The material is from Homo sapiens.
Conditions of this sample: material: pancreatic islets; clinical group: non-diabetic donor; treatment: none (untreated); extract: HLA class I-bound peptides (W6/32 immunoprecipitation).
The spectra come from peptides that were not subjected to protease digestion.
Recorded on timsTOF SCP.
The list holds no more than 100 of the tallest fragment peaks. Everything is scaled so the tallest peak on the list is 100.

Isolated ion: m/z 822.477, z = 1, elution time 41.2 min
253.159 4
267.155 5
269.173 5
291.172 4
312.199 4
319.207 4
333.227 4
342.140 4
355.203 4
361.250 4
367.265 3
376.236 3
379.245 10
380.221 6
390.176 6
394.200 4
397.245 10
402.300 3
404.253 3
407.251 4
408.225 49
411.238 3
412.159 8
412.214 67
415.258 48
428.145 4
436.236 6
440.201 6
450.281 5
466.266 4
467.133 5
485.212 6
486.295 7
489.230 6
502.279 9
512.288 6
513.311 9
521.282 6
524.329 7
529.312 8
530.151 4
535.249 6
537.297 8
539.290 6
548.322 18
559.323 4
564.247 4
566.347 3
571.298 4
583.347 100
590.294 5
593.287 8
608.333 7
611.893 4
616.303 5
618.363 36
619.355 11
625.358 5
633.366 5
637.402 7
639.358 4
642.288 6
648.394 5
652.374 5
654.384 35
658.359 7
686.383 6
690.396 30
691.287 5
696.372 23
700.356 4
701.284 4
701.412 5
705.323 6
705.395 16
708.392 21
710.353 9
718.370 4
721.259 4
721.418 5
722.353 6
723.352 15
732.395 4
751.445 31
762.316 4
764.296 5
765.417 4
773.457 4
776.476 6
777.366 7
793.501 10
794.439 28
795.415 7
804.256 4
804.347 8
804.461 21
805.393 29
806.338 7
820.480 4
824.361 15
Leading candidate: APAPAPLSV
P(correct): 0.99
PTMs: none
Elemental formula: C38H63N9O11
Calculated mass: 821.4647 Da
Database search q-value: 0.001
Protein's organism: Homo sapiens
Observed mass: 821.470 Da
Residues whose order the peaks leave open: A1-P2, P6-L7
What each peak is:
397.245  y4-H2O
408.225  b5
415.258  y4
466.266  int(PAPLS)
486.295  y5
583.347  y6
618.363  b7
654.384  y7
705.395  b8
804.461  prec-H2O